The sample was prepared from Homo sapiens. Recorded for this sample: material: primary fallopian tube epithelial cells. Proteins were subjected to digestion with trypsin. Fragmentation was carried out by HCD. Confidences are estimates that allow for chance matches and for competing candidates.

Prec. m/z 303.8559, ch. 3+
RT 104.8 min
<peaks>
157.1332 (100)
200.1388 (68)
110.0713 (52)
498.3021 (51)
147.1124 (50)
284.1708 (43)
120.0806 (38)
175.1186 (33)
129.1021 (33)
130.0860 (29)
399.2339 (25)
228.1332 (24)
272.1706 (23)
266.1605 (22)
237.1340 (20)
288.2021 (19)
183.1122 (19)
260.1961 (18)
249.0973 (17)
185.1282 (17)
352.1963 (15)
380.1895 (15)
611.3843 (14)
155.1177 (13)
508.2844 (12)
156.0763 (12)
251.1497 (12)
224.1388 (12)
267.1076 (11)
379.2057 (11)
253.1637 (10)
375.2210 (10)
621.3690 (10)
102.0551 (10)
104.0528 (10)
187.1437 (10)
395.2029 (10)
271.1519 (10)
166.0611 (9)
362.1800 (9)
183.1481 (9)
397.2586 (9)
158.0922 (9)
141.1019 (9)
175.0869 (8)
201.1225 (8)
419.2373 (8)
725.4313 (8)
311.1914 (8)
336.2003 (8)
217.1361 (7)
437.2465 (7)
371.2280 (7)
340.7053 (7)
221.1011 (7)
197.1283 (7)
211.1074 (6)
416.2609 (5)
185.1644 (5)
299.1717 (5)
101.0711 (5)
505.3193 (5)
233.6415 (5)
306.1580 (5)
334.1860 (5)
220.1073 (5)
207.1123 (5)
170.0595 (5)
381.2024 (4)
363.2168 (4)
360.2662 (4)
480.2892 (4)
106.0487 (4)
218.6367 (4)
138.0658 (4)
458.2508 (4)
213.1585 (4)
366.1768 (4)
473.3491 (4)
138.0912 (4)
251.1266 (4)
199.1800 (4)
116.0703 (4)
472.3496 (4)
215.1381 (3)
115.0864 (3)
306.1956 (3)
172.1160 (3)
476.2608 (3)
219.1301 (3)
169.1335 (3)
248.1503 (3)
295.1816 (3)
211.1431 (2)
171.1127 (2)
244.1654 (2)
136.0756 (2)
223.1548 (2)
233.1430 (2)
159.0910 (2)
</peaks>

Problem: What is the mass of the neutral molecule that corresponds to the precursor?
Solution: 908.546 Da [(m/z − 1.00728) × 3].

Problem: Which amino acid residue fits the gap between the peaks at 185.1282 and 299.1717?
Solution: The peaks are 114.0435 apart, matching asparagine (N) with residue mass 114.0429.

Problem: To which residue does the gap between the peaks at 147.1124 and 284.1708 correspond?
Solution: The observed gap, 137.0584, agrees with the residue mass of histidine (H), 137.0589.

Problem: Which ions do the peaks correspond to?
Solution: y1 at 147.11, y2 at 284.17, y3 at 397.26, y4 at 498.30, y5 at 611.38, y5 2+ at 306.20, y6 at 725.43, y6 2+ at 363.22, b2 at 185.13, b3 at 299.17, y1-H2O at 129.10, y1-NH3 at 130.09, y2-H2O at 266.16, y4-H2O at 480.29, a2 at 157.13, int. TIH-H2O at 334.19, int. TIH at 352.20, imm H at 110.07

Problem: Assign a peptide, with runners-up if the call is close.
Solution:
#1 ALNITIHK	confident

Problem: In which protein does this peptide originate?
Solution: Protein CLEC16A (CLEC16A, Q2KHT3), residues 769 to 776.

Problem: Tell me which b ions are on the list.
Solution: b2 and b3.